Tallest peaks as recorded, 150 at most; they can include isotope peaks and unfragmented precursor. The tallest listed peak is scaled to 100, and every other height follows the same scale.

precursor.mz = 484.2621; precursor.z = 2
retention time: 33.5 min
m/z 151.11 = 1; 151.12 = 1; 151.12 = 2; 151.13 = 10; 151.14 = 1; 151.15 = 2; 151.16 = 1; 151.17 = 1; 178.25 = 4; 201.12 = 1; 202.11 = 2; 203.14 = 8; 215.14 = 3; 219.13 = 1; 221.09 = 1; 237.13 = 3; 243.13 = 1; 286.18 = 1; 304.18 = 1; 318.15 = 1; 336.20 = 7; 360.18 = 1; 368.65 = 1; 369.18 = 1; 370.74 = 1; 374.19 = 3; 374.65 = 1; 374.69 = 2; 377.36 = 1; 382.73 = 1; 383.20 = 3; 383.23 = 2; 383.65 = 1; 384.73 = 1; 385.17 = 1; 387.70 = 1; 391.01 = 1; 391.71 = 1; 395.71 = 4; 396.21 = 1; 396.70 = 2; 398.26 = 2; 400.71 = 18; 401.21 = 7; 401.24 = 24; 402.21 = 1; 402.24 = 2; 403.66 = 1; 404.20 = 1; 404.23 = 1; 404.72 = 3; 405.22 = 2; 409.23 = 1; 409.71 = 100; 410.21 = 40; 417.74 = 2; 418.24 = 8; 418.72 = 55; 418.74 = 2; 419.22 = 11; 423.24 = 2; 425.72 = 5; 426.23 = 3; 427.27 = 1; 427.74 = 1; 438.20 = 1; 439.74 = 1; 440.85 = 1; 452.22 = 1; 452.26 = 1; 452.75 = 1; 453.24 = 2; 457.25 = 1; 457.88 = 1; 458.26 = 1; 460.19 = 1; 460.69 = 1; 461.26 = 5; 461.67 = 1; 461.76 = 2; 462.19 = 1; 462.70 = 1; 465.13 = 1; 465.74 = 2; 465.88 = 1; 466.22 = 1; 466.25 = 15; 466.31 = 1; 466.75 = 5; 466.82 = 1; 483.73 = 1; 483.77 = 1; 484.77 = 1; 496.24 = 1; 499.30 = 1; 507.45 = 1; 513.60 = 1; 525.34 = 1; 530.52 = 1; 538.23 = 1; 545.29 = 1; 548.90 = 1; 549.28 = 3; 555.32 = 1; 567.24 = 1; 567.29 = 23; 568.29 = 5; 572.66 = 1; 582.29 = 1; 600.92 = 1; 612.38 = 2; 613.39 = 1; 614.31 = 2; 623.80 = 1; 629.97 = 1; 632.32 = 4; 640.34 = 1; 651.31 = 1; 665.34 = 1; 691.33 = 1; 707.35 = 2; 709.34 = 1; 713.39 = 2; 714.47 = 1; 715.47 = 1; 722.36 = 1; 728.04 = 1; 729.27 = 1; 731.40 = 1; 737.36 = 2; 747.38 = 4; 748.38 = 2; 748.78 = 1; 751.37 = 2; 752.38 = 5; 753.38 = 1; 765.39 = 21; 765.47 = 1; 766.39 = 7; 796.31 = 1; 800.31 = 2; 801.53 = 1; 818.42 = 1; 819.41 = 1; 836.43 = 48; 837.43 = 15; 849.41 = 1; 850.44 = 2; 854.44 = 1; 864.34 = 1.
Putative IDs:
1) VHVSGSPTAL, 99%
Mods: none | Precursor mass error: -3.9 ppm | Source protein: Transcriptional regulator QRICH1 (QRICH1, Q2TAL8) | Order not fixed by the main ion series: V1-H2, G5-S6
Annotation: 409.71 = b(9)-H2O++ | 418.72 = b(9)++ | 836.43 = b(9) | 410.21 = b(9)-H2O++ isotope | 401.24 = y(4) | 567.29 = b(6) | 765.39 = b(8) | 837.43 = b(9) isotope | 419.22 = b(9)++ isotope | 203.14 = y(2) | 336.20 = b(3) | 766.39 = b(8) isotope | 425.72 = y(9)-H2O++ | 568.29 = b(6) isotope | 747.38 = b(8)-H2O | 632.32 = y(7) | 374.19 = b(8)-H2O++ | 237.13 = b(2) | 383.20 = b(8)++ | 426.23 = y(9)-H2O++ isotope | 549.28 = b(6)-H2O | 374.69 = b(8)-H2O++ isotope | 748.38 = b(8)-H2O isotope | 383.23 = y(4)-H2O | 423.24 = b(4) | 402.24 = y(4) isotope | 850.44 = y(9)-H2O | 713.39 = y(8)-H2O | 614.31 = y(7)-H2O | 818.42 = b(9)-H2O | 545.29 = y(6) | 731.40 = y(8) | 304.18 = y(3) | 286.18 = y(3)-H2O

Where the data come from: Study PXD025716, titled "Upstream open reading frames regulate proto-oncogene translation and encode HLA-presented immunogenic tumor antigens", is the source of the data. Sample source (organism): Homo sapiens. The sample: material: CD34-enriched hematopoietic progenitor cells from mobilized blood; clinical group: benign (no hematological malignancy); extract: HLA class I peptides (W6/32 immunoaffinity); method: nano-LC-MS/MS, Orbitrap Fusion Lumos, CID, positive. Enzyme field: none; sample not digested. These are CID spectra.